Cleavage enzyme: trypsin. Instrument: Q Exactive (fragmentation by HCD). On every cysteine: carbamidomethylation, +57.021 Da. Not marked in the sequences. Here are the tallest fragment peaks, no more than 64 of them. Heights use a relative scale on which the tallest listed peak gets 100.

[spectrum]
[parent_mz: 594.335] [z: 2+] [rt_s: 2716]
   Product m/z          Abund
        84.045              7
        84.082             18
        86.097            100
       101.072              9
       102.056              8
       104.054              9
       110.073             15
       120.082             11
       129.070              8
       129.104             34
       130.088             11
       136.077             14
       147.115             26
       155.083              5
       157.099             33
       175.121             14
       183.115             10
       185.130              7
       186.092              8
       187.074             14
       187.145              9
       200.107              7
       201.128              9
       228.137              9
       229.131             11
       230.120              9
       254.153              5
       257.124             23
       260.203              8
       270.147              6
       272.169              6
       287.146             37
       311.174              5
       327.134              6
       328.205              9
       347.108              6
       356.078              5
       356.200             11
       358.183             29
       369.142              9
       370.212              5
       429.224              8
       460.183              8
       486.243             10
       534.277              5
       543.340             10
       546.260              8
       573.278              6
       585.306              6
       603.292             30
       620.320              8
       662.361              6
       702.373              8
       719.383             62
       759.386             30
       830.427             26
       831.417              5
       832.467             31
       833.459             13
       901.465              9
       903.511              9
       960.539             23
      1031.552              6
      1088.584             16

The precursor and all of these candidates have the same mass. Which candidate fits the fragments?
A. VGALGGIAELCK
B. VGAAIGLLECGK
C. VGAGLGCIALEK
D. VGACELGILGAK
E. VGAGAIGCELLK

The answer is E. In terms of matched b and y ions, the counts are 5 for A, 6 for B, 6 for C, 5 for D and 8 for E.

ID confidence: high
Peak assignments: [(86.097, "immonium L/I"), (719.383, "y6+"), (129.104, "a2+"), (157.099, "b2+"), (832.467, "y7+"), (147.115, "y1+"), (84.082, "immonium K-NH3"), (1088.584, "y11+"), (130.088, "y1-NH3+"), (356.200, "b5+"), (228.137, "b3+"), (903.511, "y8+"), (260.203, "y2+"), (102.056, "immonium E"), (84.045, "immonium E-H2O"), (200.107, "int. AGA"), (662.361, "y5+"), (347.108, "int. GCE")]